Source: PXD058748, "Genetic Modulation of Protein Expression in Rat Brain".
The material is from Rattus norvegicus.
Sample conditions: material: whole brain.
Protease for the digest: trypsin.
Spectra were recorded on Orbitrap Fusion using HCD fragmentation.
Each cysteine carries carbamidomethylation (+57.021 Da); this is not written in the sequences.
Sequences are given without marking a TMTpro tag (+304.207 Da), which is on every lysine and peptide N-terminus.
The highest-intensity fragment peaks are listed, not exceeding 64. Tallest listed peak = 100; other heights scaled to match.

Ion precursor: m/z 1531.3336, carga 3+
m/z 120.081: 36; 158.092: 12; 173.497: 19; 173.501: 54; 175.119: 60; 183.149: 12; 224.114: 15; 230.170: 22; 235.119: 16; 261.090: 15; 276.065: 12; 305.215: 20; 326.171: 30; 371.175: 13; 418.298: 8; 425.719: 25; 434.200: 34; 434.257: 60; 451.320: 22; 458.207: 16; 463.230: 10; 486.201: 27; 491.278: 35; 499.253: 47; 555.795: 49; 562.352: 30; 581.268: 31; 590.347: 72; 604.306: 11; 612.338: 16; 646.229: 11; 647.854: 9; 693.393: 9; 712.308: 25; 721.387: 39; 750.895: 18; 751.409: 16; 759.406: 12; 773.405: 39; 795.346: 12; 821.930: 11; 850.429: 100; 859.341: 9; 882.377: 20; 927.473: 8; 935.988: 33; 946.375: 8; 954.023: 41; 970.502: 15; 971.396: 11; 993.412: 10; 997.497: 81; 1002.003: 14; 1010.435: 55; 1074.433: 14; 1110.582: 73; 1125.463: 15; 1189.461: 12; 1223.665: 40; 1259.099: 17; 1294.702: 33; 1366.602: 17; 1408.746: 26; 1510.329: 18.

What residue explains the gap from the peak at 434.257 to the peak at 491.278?
With a residue mass of 57.021, glycine (G) matches the gap of 57.021.

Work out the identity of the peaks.
- 175.119: y1
- 434.200: y4
- 581.268: y5
- 712.308: y6
- 859.341: y7
- 946.375: y8
- 1074.433: y9
- 1189.461: y10
- 434.257: b1
- 491.278: b2
- 590.347: b3
- 721.387: b4
- 850.429: b5
- 997.497: b6
- 1110.582: b7
- 1223.665: b8
- 1294.702: b9
- 1408.746: b10
- 773.405: b11(2+)
- 821.930: b12(2+)
- 935.988: b14(2+)
- 158.092: y1-17
- 795.346: y7-64
- 882.377: y8-64
- 1010.435: y9-64
- 1125.463: y10-64
- 1366.602: y12-64
- 927.473: b14-17(2+)
- 562.352: a3
- 693.393: a4
- 235.119: int. HP
- 261.090: int. ME
- 276.065: int. DC
- 326.171: int. PLD
- 371.175: int. CPI
- 463.230: int. HPLD
- 486.201: int. PLDC
- 120.081: immonium F
- 305.215: intact tag

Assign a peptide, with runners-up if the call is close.
EGVMEFLLANHPLDCPICDQGGECDLQDQSM(+15.99)MFGSDR [0.90] / EGVMEFLLANHPLDCPICDQGGECDLQDQSMM(+15.99)FGSDR [0.10]
Localization is not certain.

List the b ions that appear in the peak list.
b1, b2, b3, b4, b5, b6, b7, b8, b9, b10, b11, b12 and b14.

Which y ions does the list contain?
y1, y4, y5, y6, y7, y8, y9 and y10.